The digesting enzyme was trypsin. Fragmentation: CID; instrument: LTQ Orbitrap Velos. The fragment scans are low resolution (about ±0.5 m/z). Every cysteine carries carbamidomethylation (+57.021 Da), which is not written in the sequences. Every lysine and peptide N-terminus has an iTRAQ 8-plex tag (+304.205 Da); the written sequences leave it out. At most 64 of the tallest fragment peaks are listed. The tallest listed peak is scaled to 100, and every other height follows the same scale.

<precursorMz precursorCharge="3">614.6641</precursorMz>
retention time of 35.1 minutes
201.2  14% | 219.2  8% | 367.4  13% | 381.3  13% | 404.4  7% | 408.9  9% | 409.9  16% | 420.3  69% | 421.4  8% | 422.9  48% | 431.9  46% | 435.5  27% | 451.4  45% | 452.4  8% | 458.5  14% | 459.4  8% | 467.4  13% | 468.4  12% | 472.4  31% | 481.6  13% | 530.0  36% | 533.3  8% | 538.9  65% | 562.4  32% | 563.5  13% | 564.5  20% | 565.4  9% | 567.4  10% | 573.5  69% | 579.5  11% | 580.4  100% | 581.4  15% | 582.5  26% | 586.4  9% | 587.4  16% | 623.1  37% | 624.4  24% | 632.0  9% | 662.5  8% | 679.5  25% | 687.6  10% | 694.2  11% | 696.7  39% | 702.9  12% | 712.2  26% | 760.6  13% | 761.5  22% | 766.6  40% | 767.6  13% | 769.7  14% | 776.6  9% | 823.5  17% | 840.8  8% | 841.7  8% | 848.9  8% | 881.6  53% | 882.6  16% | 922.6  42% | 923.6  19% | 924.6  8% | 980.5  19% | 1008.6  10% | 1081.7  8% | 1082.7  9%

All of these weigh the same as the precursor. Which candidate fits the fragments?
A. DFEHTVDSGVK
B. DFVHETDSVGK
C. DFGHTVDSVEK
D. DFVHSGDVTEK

Final answer: C, DFGHTVDSVEK. Matched fragment ions of the b and y series: 8 for A, 6 for B, 19 for C and 8 for D.

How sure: 0.99
Peak labels: 580.4 y2; 420.3 b1; 573.5 b8-H2O²⁺; 538.9 b7²⁺; 881.6 y5; 422.9 b5-H2O²⁺; 431.9 b5²⁺; 451.4 y1; 766.6 y4; 696.7 b10²⁺; 623.1 b9-H2O²⁺; 530.0 b7-H2O²⁺; 562.4 y2-H2O; 472.4 b6-H2O²⁺; 582.5 b8²⁺; 712.2 y10²⁺; 679.5 y3; 624.4 b3; 761.5 b4; 980.5 y6; 882.6 y5 isotope; 581.4 y2 isotope; 381.3 b4²⁺; 767.6 y4 isotope; 563.5 y2-H2O isotope; 481.6 b6²⁺; 567.4 b2; 687.6 b10-H2O²⁺; 632.0 b9²⁺; 662.5 y3-NH3; 452.4 y1 isotope; 1081.7 y7; 421.4 b1 isotope